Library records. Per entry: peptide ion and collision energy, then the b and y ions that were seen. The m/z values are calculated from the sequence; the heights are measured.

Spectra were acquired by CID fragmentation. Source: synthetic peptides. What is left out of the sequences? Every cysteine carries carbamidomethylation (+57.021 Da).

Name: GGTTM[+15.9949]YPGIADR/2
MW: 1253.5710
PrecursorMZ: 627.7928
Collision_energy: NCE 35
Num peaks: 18
290.146 11 y2
317.146 2 b4
361.183 43 y3
464.181 14 b5
469.724 3 y8^2
474.267 5 y4
520.247 39 y9^2
531.289 13 y5
570.771 10 y10^2
599.282 6 y11^2
724.297 4 b7
781.319 2 b8
791.405 100 y7
894.403 31 b9
938.440 37 y8
965.440 10 b10
1039.488 5 y9
1080.467 7 b11

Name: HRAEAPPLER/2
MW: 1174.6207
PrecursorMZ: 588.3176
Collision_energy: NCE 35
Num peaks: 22
175.119 21 y1
294.167 21 b2
304.162 8 y2
331.672 16 b6^2
341.698 5 y6^2
365.204 8 b3
380.198 11 b7^2
417.246 3 y3
436.741 16 b8^2
441.738 5 y8^2
494.247 68 b4
501.262 26 b9^2
514.298 8 y4
519.788 26 y9^2
565.284 87 b5
611.351 37 y5
662.337 5 b6
682.388 82 y6
811.431 18 y7
872.474 18 b8
882.468 100 y8
1001.516 79 b9

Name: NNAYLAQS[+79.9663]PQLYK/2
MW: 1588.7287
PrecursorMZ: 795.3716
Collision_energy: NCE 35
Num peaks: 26
229.093 7 b2
300.130 40 b3
310.176 22 y2
423.260 14 y3
463.194 26 b4
507.736 6 y8^2
551.319 5 y4
564.278 2 y9^2
576.278 31 b5
645.810 10 y10^2
647.315 17 b6
648.372 53 y5
681.329 12 y11^2
738.350 31 y12^2
775.373 39 b7
815.370 56 y6
942.372 2 b8
943.428 11 y7
1014.466 100 y8
1127.550 65 y9
1167.483 5 b10
1280.567 16 b11
1290.613 46 y10
1361.650 12 y11
1443.630 19 b12
1475.693 1 y12

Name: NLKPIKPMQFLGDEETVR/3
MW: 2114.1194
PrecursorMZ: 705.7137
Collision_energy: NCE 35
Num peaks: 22
228.134 1 b2
356.229 1 b3
461.781 2 b8^2
504.278 1 y4
566.366 4 b5
597.293 3 y10^2
599.344 3 b10^2
633.320 2 y5
655.886 1 b11^2
662.814 1 y11^2
684.397 2 b12^2
694.461 5 b6
775.388 12 y13^2
806.432 1 b14^2
831.930 1 y14^2
880.456 100 y15^2
918.453 1 y8
921.477 1 b16^2
922.554 3 b8
944.503 8 y16^2
1001.046 1 y17^2
1193.580 2 y10

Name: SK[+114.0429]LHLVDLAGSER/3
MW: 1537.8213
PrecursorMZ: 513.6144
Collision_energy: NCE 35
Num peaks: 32
175.119 4 y1
222.134 2 b3^2
260.130 5 y5^2
290.664 2 b4^2
304.162 6 y2
316.672 4 y6^2
330.177 7 b2
347.206 10 b5^2
374.185 4 y7^2
391.194 9 y3
396.740 47 b6^2
423.719 4 y8^2
443.261 7 b3
448.215 100 y4
454.253 31 b7^2
480.261 5 y9^2
519.252 35 y5
546.314 91 b9^2
548.791 7 y10^2
574.825 24 b10^2
580.320 10 b4
605.333 24 y11^2
618.341 4 b11^2
632.336 15 y6
682.862 4 b12^2
693.404 8 b5
726.402 2 y12^2
747.363 29 y7
792.473 13 b6
846.432 7 y8
907.500 5 b7
1020.584 3 b8

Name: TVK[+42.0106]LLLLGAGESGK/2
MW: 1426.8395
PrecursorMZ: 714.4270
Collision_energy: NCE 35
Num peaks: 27
204.134 1 y2
291.166 9 y3
371.229 9 b3
420.209 8 y4
472.774 7 y10^2
477.230 20 y5
484.313 11 b4
504.826 3 b10^2
548.267 21 y6
569.348 3 b11^2
597.397 12 b5
605.289 100 y7
612.864 3 b12^2
614.369 39 y12^2
663.903 5 y13^2
718.373 1 y8
823.565 53 b7
831.457 28 y9
880.587 17 b8
944.541 18 y10
951.624 17 b9
1008.645 11 b10
1057.625 19 y11
1137.688 12 b11
1224.720 8 b12
1227.731 7 y12
1281.741 4 b13